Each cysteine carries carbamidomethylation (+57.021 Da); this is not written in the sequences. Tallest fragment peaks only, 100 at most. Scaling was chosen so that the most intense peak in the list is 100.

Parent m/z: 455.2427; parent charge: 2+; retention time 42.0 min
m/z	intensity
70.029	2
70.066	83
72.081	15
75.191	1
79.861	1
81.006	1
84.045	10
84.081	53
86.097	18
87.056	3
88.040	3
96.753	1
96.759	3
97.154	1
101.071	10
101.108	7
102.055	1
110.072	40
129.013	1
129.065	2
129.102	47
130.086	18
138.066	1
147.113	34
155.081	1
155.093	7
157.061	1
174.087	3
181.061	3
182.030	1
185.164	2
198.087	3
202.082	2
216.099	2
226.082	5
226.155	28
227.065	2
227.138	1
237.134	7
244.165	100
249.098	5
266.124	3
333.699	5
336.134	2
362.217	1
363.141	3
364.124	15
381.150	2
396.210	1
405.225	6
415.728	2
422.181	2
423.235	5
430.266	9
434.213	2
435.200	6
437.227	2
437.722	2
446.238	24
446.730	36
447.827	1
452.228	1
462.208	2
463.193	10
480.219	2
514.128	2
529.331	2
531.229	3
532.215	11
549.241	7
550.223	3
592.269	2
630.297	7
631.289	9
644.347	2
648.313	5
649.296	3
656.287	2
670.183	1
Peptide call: QDHVSVPK (confidence 0.99)
Elemental formula: C39H64N12O13
Monoisotopic mass: 908.4716 Da
Error: -0.8 ppm
Share of listed intensity explained: 82%
Bonds covered: 5 of 7
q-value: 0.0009
Precursor neutral mass: 908.471 Da
Order taken from the database: Q1-D2, S5-V6
Annotation: 70.07 [immonium P]; 72.08 [immonium V]; 84.05 [immonium Q-NH3]; 84.08 [immonium K-NH3]; 88.04 [immonium D]; 101.07 [a1]; 101.11 [immonium K]; 110.07 [immonium H]; 129.10 [y1-H2O]; 130.09 [y1-NH3]; 147.11 [y1]; 216.10 [a2]; 226.08 [b2-H2O]; 226.16 [y2-H2O]; 227.07 [b2-NH3]; 227.14 [y2-NH3]; 237.13 [internal HV]; 244.17 [y2]; 333.70 [y6^2]; 363.14 [b3-H2O]; 364.12 [b3-NH3]; 381.15 [b3]; 423.24 [internal HVSV]; 430.27 [y4]; 446.24 [precursor-H2O^2]; 446.73 [precursor-NH3^2]; 452.23 [a4]; 462.21 [b4-H2O]; 463.19 [b4-NH3]; 480.22 [b4]; 529.33 [y5]; 549.24 [b5-H2O]; 550.22 [b5-NH3]; 648.31 [b6-H2O]; 649.30 [b6-NH3]

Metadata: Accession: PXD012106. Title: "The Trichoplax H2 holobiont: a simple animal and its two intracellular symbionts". Material from Trichoplax sp. H2 was analysed. Conditions of this sample: material: whole animals. The digestion used trypsin. The peptide ions were fragmented by HCD; the mass spectrometer was Q Exactive.